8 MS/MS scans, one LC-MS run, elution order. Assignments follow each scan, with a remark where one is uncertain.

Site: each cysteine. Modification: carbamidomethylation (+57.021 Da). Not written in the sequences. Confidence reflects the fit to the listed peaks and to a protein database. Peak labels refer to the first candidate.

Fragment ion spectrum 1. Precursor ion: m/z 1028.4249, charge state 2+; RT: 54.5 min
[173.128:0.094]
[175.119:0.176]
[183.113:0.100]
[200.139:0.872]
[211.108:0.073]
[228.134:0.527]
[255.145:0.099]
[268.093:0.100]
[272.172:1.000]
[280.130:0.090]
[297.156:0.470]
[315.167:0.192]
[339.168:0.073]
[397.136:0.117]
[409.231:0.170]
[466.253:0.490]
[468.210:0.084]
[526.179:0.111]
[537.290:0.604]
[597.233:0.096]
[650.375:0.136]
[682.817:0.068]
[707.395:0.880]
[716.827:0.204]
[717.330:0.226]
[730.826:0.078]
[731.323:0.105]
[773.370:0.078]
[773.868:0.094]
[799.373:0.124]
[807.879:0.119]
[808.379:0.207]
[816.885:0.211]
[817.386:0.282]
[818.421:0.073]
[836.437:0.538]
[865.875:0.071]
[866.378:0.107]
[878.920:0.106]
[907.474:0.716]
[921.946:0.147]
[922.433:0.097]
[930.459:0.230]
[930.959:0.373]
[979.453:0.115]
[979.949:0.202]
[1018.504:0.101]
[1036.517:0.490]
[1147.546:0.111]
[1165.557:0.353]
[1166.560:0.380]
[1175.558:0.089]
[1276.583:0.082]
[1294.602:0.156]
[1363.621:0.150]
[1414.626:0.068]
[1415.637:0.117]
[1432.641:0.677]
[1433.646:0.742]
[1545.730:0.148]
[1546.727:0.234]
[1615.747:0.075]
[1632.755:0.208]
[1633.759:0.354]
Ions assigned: 175.119 [y1+]; 200.139 [a2+]; 211.108 [b2-NH3+]; 228.134 [b2+]; 255.145 [y2-NH3+]; 272.172 [y2+]; 297.156 [b3-H2O+]; 315.167 [b3+]; 409.231 [y3+]; 466.253 [y4+]; 537.290 [y5+]; 650.375 [y6+]; 707.395 [y7+]; 818.421 [y8-H2O+]; 836.437 [y8+]; 865.875 [y16-H3PO4++]; 866.378 [y16-H3PO4++ M+1]; 907.474 [y9+]; 1018.504 [y10-H2O+]; 1036.517 [y10+]; 1147.546 [y11-H2O+]; 1165.557 [y11+]; 1166.560 [y11+ M+1]; 1276.583 [y12-H2O+]; 1294.602 [y12+]; 1363.621 [y13-H3PO4+]
Putative peptide: NISLS[Phospho]S[Phospho]EEEAEGLAGHPR (very likely) / NIS[Phospho]LSS[Phospho]EEEAEGLAGHPR (long shot)
The doubt is over which residue is modified.
Mods: phosphorylation on S5 and phosphorylation on S6; Elemental formula: C78H128N24O37P2; Theoretical neutral mass: 2054.8347 Da; Protein match: Rab-like protein 6 (Rabl6, Q5U3K5); Measured neutral mass: 2054.835 Da; Order not fixed by the main ion series: N1-I2, L4-S6

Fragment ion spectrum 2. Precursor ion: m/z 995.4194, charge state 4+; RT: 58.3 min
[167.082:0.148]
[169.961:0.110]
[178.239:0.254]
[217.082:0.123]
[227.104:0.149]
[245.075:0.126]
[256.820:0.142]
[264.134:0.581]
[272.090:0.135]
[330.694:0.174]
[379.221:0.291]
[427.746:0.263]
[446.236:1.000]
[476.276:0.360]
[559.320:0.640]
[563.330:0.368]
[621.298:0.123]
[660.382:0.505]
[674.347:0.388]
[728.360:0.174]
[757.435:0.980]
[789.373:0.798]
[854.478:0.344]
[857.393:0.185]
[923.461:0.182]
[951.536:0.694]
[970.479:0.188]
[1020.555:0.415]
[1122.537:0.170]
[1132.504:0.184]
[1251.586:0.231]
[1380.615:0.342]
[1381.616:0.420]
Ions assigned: 217.082 [b2+]; 446.236 [y4+]; 559.320 [y5+]; 674.347 [y6+]; 789.373 [y7+]; 1122.537 [b11+]; 1132.504 [y10+]; 1251.586 [b12+]; 1380.615 [b13+]; 1381.616 [b13+ M+1]
Putative peptide: TDVLGVHEAEAEEPEAGKS[Phospho]EAEDDEEDEVDDLPSSR (very likely)
Mods: phosphorylation on S19; Elemental formula: C158H245N42O76P; Theoretical neutral mass: 3977.6335 Da; Protein match: Kinase suppressor of Ras 1 (Ksr1, Q61097); Measured neutral mass: 3977.648 Da; Order not fixed by the main ion series: T1-D2, V3-A11, P14-E26, D27-V29, P33-R36

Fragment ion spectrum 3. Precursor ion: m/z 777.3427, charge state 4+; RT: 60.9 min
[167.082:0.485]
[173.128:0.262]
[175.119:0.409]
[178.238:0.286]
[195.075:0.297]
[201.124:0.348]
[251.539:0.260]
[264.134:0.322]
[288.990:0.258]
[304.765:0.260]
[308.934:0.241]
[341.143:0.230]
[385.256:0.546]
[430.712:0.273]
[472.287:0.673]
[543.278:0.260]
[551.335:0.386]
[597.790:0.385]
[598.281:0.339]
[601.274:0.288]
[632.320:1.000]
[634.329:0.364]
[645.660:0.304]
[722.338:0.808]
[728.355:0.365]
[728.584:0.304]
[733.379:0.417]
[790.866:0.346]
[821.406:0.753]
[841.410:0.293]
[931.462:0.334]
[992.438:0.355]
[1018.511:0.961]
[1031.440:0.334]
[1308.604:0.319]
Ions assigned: 175.119 [y1+]; 385.256 [y3+]; 472.287 [y4+]; 632.320 [y5+]; 722.338 [b6+]; 821.406 [b7+]; 992.438 [y9+]
Putative peptide: KYSDVEVPAS[Phospho]VTGHSFASDGDSGTCSPLR (toss-up) / KYSDVEVPASVTGHSFAS[Phospho]DGDSGTCSPLR (long shot) / KYSDVEVPASVTGHS[Phospho]FASDGDSGTCSPLR (long shot) / KYSDVEVPASVT[Phospho]GHSFASDGDSGTCSPLR (long shot)
The doubt is over which residue is modified.
Measured neutral mass: 3105.342 Da

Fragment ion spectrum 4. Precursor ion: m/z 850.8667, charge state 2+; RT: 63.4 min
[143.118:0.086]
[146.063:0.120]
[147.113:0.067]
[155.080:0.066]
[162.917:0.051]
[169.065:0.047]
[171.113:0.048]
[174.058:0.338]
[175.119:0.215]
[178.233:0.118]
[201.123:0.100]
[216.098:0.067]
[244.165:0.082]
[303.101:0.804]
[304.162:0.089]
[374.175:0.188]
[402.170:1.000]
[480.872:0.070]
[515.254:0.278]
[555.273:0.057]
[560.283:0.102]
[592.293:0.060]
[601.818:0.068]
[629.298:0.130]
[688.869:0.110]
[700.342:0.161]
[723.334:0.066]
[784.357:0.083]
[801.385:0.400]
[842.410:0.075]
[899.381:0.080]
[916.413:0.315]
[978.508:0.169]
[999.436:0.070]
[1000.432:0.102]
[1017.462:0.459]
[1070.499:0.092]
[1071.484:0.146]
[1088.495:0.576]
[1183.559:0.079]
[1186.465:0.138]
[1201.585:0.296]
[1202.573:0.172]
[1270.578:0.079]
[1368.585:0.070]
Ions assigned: 146.063 [a1+]; 174.058 [b1+]; 175.119 [y1+]; 303.101 [b2+]; 304.162 [y2+]; 374.175 [a3+]; 402.170 [b3+]; 515.254 [b4+]; 560.283 [y4+]; 629.298 [y5-H3PO4+]; 700.342 [y6-H3PO4+]; 784.357 [b7-H2O+]; 801.385 [y7-H3PO4+]; 916.413 [y8-H3PO4+]; 1017.462 [y9-H3PO4+]; 1088.495 [y10-H3PO4+]; 1186.465 [y10+]; 1201.585 [y11-H3PO4+]
Putative peptide: [Acetyl]-MEVLATDTAS[Phospho]QQER (near certain)
Mods: acetylation on the N-terminus and phosphorylation on S10; Elemental formula: C65H110N19O30PS; Theoretical neutral mass: 1699.7124 Da; Protein match: Paralemmin-1 (Palm, Q9Z0P4); Measured neutral mass: 1699.719 Da; Order not fixed by the main ion series: A5-S10

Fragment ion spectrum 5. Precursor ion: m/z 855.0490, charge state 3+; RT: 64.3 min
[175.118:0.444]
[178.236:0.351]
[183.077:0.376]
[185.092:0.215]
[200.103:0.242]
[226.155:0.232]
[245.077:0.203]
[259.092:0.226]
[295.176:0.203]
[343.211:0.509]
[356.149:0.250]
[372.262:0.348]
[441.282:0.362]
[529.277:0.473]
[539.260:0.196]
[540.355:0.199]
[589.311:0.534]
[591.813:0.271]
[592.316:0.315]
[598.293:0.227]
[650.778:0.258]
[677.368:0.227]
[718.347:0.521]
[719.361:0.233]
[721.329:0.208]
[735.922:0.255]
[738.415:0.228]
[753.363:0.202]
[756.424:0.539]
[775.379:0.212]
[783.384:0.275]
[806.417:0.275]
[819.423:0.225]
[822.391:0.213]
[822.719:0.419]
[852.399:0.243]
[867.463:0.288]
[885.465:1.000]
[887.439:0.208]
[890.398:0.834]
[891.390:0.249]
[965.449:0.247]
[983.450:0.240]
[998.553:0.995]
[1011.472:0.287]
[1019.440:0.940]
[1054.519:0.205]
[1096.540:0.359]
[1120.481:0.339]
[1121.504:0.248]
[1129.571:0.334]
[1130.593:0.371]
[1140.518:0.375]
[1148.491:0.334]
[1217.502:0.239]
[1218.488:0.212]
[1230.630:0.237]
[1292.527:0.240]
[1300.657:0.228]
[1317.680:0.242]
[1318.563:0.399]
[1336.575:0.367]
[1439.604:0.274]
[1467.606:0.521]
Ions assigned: 226.155 [int. PK]; 245.077 [int. DE]; 259.092 [int. EE]; 372.262 [y3+]; 441.282 [y4-H3PO4+]; 539.260 [y4+]; 540.355 [y5-H3PO4+]; 589.311 [b5+]; 718.347 [b6+]; 756.424 [y7-H3PO4+]; 775.379 [b7+]; 822.391 [precursor-H3PO4+++]; 822.719 [precursor-H3PO4+++ M+1]; 885.465 [y8-H3PO4+]; 890.398 [b8+]; 965.449 [y8-H2O+]; 983.450 [y8+]; 998.553 [y9-H3PO4+]; 1019.440 [b9+]; 1096.540 [y9+]; 1129.571 [y10-H3PO4+]; 1148.491 [b10+]; 1217.502 [b11-H2O+]; 1218.488 [b11-NH3+]; 1230.630 [y11-H3PO4+]; 1317.680 [y12-H3PO4+]; 1318.563 [b12-H2O+]; 1336.575 [b12+]; 1467.606 [b13+]
Putative peptide: DRFGLEGDEESTMLEESVS[Phospho]PKK (near certain)
Mods: phosphorylation on S19; Elemental formula: C104H168N27O44PS; Theoretical neutral mass: 2562.1197 Da; Protein match: Talin-2 (Tln2, Q71LX4); Measured neutral mass: 2562.125 Da; Order not fixed by the main ion series: D1-L5, S11-T12, E15-V18, P20-K22

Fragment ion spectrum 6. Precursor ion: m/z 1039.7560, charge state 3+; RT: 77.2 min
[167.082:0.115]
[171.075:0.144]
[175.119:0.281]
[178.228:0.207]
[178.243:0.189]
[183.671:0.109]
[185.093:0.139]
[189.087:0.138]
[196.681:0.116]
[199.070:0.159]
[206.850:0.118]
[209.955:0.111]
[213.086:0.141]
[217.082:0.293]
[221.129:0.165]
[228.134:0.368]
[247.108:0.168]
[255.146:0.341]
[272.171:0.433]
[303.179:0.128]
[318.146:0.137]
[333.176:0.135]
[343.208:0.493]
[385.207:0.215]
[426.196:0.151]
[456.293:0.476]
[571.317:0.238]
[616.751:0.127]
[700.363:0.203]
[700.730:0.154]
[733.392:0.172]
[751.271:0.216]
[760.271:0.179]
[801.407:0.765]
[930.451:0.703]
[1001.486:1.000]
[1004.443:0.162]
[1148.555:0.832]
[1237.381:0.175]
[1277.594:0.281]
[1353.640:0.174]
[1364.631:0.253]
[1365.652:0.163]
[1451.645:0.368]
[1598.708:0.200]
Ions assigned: 175.119 [y1+]; 189.087 [a2+]; 199.070 [b2-H2O+]; 217.082 [b2+]; 255.146 [y2-NH3+]; 272.171 [y2+]; 343.208 [y3+]; 456.293 [y4+]; 571.317 [y5+]; 700.363 [y6+]; 700.730 [b12-H2O++]; 760.271 [b13++]; 801.407 [y7+]; 930.451 [y8+]; 1001.486 [y9+]; 1148.555 [y10+]; 1277.594 [y11+]; 1364.631 [y12+]; 1451.645 [y13+]
Putative peptide: TDSTHS[Phospho]SNESEYTFSSEFAETEDIAPR (long shot) / TDSTHSS[Phospho]NESEYTFSSEFAETEDIAPR (long shot) / TDS[Phospho]THSSNESEYTFSSEFAETEDIAPR (long shot) / TDST[Phospho]HSSNESEYTFSSEFAETEDIAPR (long shot)
The doubt is over which residue is modified.
Protein match: Unconventional myosin-Va (Myo5a, Q99104); Measured neutral mass: 3116.246 Da

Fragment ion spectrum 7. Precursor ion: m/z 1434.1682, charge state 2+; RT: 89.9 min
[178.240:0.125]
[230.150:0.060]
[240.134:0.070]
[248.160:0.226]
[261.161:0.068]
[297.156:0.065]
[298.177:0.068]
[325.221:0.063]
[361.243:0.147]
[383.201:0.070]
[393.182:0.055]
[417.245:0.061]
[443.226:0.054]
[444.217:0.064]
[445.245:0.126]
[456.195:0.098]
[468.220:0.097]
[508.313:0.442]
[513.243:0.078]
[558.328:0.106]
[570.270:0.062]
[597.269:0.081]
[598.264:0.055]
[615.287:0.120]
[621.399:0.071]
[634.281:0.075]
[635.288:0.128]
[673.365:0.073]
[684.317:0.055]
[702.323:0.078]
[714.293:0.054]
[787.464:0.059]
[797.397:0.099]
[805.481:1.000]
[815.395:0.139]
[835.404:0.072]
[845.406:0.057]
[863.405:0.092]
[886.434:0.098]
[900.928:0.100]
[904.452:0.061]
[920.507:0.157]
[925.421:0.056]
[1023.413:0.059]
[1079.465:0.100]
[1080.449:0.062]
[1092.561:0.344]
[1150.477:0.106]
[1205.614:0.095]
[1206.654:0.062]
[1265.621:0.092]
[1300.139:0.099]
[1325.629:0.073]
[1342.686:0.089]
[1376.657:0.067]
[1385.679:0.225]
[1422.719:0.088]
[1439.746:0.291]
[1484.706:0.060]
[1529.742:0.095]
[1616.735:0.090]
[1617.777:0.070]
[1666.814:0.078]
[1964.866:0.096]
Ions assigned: 230.150 [y2-H2O+]; 248.160 [y2+]; 261.161 [int. IF]; 298.177 [int. PSI]; 361.243 [y3+]; 445.245 [int. PSIF]; 468.220 [b6-H2O+]; 508.313 [y4+]; 558.328 [int. PSIFI]; 615.287 [b7-H2O+]; 621.399 [y5+]; 702.323 [b8-H2O+]; 787.464 [y7-H2O+]; 805.481 [y7+]; 815.395 [b9-H2O+]; 886.434 [b10-H2O+]; 904.452 [b10+]; 920.507 [y8+]; 925.421 [y16++]; 1023.413 [b21-NH3++]; 1080.449 [b22++]; 1092.561 [y10+]; 1342.686 [y12+]; 1422.719 [y13-NH3+]; 1439.746 [y13+]; 1964.866 [b21-H3PO4+]
Putative peptide: GNSGLGFSIAGGT[Phospho]DNPHIGDDPSIFITK (likely) / GNS[Phospho]GLGFSIAGGTDNPHIGDDPSIFITK (long shot) / GNSGLGFS[Phospho]IAGGTDNPHIGDDPSIFITK (long shot)
The doubt is over which residue is modified.
Measured neutral mass: 2866.322 Da

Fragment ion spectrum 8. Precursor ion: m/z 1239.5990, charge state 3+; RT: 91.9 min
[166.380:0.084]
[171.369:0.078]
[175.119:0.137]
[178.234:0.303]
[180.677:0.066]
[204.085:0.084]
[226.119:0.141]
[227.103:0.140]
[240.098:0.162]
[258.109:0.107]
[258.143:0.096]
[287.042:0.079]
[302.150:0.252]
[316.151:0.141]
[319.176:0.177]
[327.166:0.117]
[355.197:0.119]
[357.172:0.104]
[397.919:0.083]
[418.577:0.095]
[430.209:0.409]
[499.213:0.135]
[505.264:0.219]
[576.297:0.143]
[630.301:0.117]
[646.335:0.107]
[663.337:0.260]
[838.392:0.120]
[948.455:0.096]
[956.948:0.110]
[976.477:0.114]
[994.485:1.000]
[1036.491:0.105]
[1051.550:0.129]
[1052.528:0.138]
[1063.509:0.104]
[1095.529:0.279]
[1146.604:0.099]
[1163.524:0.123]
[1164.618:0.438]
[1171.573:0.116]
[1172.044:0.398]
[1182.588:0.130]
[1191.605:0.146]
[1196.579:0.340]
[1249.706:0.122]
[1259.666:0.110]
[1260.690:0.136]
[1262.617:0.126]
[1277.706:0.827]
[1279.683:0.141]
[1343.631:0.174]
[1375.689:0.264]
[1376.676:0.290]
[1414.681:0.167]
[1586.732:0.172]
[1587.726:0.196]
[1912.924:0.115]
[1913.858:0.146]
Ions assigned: 226.119 [int. QP]; 227.103 [int. PE]; 258.143 [y2-H2O+]; 302.150 [int. PGF]; 327.166 [int. QPT]; 355.197 [int. PEK]; 430.209 [int. PGFQ]; 499.213 [int. PTQGD]; 505.264 [y5+]; 576.297 [y6+]; 663.337 [y7+]; 948.455 [y19-NH3++]; 956.948 [y19++]; 976.477 [y10-H2O+]; 994.485 [y10+]; 1051.550 [b11-H3PO4+]; 1095.529 [y11+]; 1164.618 [b12-H3PO4+]; 1171.573 [y23++]; 1196.579 [y12+]; 1262.617 [b12+]; 1277.706 [b13-H3PO4+]; 1343.631 [y13+]; 1375.689 [b13+]; 1414.681 [y14+]; 1586.732 [y16+]; 1587.726 [y16+ M+1]; 1912.924 [y19+]
Putative peptide: LPEKLGGS[Phospho]AESLIPGFQPTQGDAFTTPSFSAGTAEK (toss-up) / LPEKLGGSAES[Phospho]LIPGFQPTQGDAFTTPSFSAGTAEK (long shot)
The doubt is over which residue is modified.
Protein match: AP2-associated protein kinase 1 (Aak1, Q3UHJ0); Measured neutral mass: 3715.775 Da

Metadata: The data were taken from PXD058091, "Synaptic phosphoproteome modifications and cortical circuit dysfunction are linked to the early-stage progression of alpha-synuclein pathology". Sample from Mus musculus. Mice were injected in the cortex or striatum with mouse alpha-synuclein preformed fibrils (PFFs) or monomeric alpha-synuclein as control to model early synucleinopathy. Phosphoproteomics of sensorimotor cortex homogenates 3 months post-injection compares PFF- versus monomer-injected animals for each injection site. Sample details: strain: C57; material: sensorimotor cortex homogenate; treatment: alpha-synuclein preformed fibrils; time: 3 months post-injection; extract: phosphopeptide enrichment (PolyMAC). Digestion was done with trypsin. Fragmentation was carried out by HCD, with Orbitrap Fusion Lumos as the instrument.